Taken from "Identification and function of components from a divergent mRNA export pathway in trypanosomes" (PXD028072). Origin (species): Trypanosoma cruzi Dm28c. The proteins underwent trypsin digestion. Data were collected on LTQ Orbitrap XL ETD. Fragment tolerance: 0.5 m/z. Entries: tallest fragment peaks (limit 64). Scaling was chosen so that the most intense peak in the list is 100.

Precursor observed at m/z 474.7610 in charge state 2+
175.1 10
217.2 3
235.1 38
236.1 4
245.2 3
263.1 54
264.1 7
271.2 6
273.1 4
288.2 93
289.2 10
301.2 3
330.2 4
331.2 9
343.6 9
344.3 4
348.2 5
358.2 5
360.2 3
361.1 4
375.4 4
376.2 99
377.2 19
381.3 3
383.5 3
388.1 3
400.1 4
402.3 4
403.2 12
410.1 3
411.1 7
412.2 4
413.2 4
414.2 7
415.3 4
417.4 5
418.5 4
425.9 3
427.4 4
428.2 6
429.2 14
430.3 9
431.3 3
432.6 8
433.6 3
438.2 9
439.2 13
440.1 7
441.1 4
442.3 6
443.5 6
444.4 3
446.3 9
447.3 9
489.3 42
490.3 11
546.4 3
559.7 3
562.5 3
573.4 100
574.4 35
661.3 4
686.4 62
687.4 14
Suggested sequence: DFLIGDLR
Confidence: almost certain
PTMs: none; Formula: C43H69N11O13; Calculated mass: 947.5076 Da; Backbone bonds with an ion: 6 of 7; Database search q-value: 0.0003; Source protein: DNA topoisomerase 2 (TCDM_09503, V5B5B2); Protein positions: 1000-1007; Order taken from the database: D1-F2
Identified fragments: 175.1 [y1]; 288.2 [y2]; 403.2 [y3]; 573.4 [y5]; 686.4 [y6]; 263.1 [b2]; 376.2 [b3]; 489.3 [b4]; 546.4 [b5]; 661.3 [b6]; 271.2 [y2-NH3]; 442.3 [y4-H2O]; 245.2 [b2-H2O]; 358.2 [b3-H2O]; 235.1 [a2]; 348.2 [a3]; 377.2 [b3 M+1]; 490.3 [b4 M+1]; 574.4 [y5 M+1]; 687.4 [y6 M+1]